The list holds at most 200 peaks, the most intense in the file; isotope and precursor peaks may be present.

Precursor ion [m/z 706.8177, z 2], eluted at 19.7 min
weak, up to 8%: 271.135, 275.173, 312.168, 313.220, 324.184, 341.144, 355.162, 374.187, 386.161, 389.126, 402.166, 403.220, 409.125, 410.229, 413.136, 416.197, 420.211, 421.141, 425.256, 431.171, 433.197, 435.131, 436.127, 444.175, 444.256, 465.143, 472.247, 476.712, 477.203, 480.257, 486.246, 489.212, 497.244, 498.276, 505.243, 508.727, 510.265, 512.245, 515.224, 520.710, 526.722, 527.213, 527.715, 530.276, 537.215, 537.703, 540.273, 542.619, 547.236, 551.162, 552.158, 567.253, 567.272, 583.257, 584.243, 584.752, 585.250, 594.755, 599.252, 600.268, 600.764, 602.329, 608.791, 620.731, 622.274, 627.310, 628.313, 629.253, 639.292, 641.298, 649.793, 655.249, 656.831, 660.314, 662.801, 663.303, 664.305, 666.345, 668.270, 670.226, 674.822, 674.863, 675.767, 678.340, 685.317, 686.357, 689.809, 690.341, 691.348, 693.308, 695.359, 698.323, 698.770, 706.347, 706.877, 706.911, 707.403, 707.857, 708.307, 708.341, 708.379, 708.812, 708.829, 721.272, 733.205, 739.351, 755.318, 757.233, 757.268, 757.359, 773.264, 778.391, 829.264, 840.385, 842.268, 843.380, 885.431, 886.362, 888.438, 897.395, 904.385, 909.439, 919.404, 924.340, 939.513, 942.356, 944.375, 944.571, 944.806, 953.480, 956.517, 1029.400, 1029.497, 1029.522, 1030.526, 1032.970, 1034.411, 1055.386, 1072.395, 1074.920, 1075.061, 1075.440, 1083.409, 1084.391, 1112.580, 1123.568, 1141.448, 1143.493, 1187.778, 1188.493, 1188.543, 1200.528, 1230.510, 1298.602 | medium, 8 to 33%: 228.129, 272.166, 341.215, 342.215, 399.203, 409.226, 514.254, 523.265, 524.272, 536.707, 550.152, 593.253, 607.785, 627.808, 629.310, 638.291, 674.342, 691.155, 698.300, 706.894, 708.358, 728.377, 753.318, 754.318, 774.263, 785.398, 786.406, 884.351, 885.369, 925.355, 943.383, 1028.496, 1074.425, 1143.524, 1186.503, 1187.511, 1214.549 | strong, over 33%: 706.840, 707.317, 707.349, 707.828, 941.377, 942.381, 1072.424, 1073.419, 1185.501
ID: NLIMGMDDNHPR
Assignment confidence: 0.99
Elemental formula: C57H93N19O19S2; Monoisotopic mass: 1411.6337 Da; Precursor error: -9.1 ppm; Bond coverage: 10 of 11; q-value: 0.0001; Order not fixed by the main ion series: P11-R12
Peak labels: b2 = 228.129, y2 = 272.166, a3 = 313.220, b3-17 = 324.184, b3 = 341.215, y3 = 409.226, y3+i = 410.229, internal MGMD = 435.131, a4 = 444.256, b4 = 472.247, b5-17 = 512.245, y4 = 523.265, y4+i = 524.272, y9-18^2 = 527.715, y9^2 = 536.707, y10-18^2 = 584.243, y10^2 = 593.253, y5 = 638.291, y5+i = 639.292, y11^2 = 649.793, b6 = 660.314, prec-17^2 = 698.300, y6 = 753.318, y6+i = 754.318, y6+2i = 755.318, y7 = 884.351, y8-17 = 924.340, y8 = 941.377, y8+i = 942.381, y8+2i = 943.383, y9-17 = 1055.386, y9 = 1072.424, y9+i = 1073.419, y9+2i = 1074.425, b10 = 1141.448, y10 = 1185.501, y10+i = 1186.503, y10+2i = 1187.511, y11 = 1298.602

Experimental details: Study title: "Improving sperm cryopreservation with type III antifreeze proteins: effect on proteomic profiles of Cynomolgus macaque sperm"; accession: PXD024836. Experimental condition: organism: Macaca fascicularis; material: sperm. The peptides come from proteins digested with trypsin. Data were collected on timsTOF Pro.